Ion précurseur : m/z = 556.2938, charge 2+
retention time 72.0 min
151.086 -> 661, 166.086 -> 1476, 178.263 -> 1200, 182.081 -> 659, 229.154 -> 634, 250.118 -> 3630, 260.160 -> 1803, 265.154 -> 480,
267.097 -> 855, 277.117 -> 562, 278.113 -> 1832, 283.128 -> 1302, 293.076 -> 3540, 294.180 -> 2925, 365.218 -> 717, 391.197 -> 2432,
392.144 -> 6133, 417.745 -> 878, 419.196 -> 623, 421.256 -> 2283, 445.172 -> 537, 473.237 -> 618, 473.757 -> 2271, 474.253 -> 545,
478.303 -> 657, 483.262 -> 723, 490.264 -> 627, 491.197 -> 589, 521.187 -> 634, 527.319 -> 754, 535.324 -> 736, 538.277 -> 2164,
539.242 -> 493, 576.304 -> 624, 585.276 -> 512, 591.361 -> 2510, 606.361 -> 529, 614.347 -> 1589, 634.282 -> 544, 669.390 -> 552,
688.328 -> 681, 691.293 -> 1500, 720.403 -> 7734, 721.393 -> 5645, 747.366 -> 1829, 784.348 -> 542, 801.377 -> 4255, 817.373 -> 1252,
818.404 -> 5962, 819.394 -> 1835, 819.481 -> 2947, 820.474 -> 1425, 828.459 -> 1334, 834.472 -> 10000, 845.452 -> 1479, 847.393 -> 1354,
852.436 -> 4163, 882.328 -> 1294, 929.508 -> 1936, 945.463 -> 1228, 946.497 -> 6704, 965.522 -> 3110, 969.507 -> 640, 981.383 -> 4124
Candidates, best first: {"NYLDQIAKF": "firm"}
Mods: none; Monoisotopic mass: 1110.5710 Da; Mass error: +1.9 ppm; Share of listed intensity explained: 41%; Backbone bonds with an ion: 7 of 8; Neutral mass: 1110.573 Da; Order not fixed by the main ion series: N1-Y2
Peak annotations:
151.086 -> 661 unknown, 166.086 -> 1476 y1, 178.263 -> 1200 unknown, 182.081 -> 659 unknown, 229.154 -> 634 unknown, 250.118 -> 3630 a2, 260.160 -> 1803 unknown, 265.154 -> 480 unknown,
267.097 -> 855 unknown, 277.117 -> 562 unknown, 278.113 -> 1832 b2, 283.128 -> 1302 unknown, 293.076 -> 3540 unknown, 294.180 -> 2925 y2, 365.218 -> 717 y3, 391.197 -> 2432 b3,
392.144 -> 6133 unknown, 417.745 -> 878 unknown, 419.196 -> 623 unknown, 421.256 -> 2283 unknown, 445.172 -> 537 unknown, 473.237 -> 618 unknown, 473.757 -> 2271 b8++, 474.253 -> 545 unknown,
478.303 -> 657 y4, 483.262 -> 723 unknown, 490.264 -> 627 y8-H2O++, 491.197 -> 589 unknown, 521.187 -> 634 unknown, 527.319 -> 754 unknown, 535.324 -> 736 unknown, 538.277 -> 2164 unknown,
539.242 -> 493 unknown, 576.304 -> 624 unknown, 585.276 -> 512 unknown, 591.361 -> 2510 unknown, 606.361 -> 529 y5, 614.347 -> 1589 unknown, 634.282 -> 544 b5, 669.390 -> 552 unknown,
688.328 -> 681 unknown, 691.293 -> 1500 unknown, 720.403 -> 7734 unknown, 721.393 -> 5645 y6, 747.366 -> 1829 b6, 784.348 -> 542 unknown, 801.377 -> 4255 b7-NH3, 817.373 -> 1252 unknown,
818.404 -> 5962 b7, 819.394 -> 1835 unknown, 819.481 -> 2947 unknown, 820.474 -> 1425 unknown, 828.459 -> 1334 unknown, 834.472 -> 10000 y7, 845.452 -> 1479 unknown, 847.393 -> 1354 unknown,
852.436 -> 4163 unknown, 882.328 -> 1294 unknown, 929.508 -> 1936 unknown, 945.463 -> 1228 unknown, 946.497 -> 6704 b8, 965.522 -> 3110 unknown, 969.507 -> 640 unknown, 981.383 -> 4124 unknown

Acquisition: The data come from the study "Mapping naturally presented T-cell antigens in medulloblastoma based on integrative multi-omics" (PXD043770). Source species: Homo sapiens. Conditions of this sample: material: brain tumor tissue; clinical group: medulloblastoma; extract: HLA class I immunoprecipitation (W6/32). These peptides were analyzed without prior protease digestion. Fragment spectra were generated by CID and measured on Orbitrap Fusion Lumos.